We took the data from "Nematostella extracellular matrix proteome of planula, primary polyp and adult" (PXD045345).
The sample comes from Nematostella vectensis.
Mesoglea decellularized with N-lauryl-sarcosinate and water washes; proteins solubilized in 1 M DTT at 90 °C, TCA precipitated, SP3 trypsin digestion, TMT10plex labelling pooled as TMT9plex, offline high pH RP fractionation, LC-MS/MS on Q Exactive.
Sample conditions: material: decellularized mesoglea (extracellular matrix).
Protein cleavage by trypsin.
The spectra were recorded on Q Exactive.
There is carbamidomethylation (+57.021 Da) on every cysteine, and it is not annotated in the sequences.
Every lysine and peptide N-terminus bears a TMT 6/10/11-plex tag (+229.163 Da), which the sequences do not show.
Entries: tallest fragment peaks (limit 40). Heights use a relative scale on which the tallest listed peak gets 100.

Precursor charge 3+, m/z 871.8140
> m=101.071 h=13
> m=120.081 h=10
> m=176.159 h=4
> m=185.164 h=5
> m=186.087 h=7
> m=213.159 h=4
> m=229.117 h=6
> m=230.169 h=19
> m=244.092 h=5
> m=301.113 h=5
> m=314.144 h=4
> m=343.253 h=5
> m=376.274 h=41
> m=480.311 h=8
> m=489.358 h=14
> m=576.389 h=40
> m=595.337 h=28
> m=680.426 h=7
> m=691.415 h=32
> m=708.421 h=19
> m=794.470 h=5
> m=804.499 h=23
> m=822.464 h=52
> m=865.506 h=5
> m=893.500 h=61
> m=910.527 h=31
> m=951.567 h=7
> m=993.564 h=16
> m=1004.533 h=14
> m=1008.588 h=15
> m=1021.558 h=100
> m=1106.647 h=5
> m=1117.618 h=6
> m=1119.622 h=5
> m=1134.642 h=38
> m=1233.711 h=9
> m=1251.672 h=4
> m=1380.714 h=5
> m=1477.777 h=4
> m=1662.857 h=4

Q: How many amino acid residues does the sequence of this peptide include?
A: Peptide length = 19 residues.

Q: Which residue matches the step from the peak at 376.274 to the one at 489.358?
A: The two peaks differ by 113.084; this matches leucine or isoleucine (L/I), residue mass 113.084.

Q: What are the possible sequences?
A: LHDINAQLVEDQGFLDSLK, 99%

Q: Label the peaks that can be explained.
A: 376.274 y1+ | 489.358 y2+ | 576.389 y3+ | 691.415 y4+ | 804.499 y5+ | 951.567 y6+ | 1008.588 y7+ | 1251.672 y9+ | 1380.714 y10+ | 343.253 b1+ | 480.311 b2+ | 595.337 b3+ | 708.421 b4+ | 822.464 b5+ | 893.500 b6+ | 1021.558 b7+ | 1134.642 b8+ | 1233.711 b9+ | 1477.777 b11+ | 1662.857 b13+ | 1119.622 y8-NH3+ | 1004.533 b7-NH3+ | 1117.618 b8-NH3+ | 680.426 a4+ | 794.470 a5+ | 865.506 a6+ | 993.564 a7+ | 1106.647 a8+ | 185.164 int(LV-CO) | 186.087 int(NA) | 213.159 int(LV) | 229.117 int(DI) | 244.092 int(DQ) | 301.113 int(DQG) | 314.144 int(NAQ) | 101.071 imm Q | 120.081 imm F | 230.169 tag ion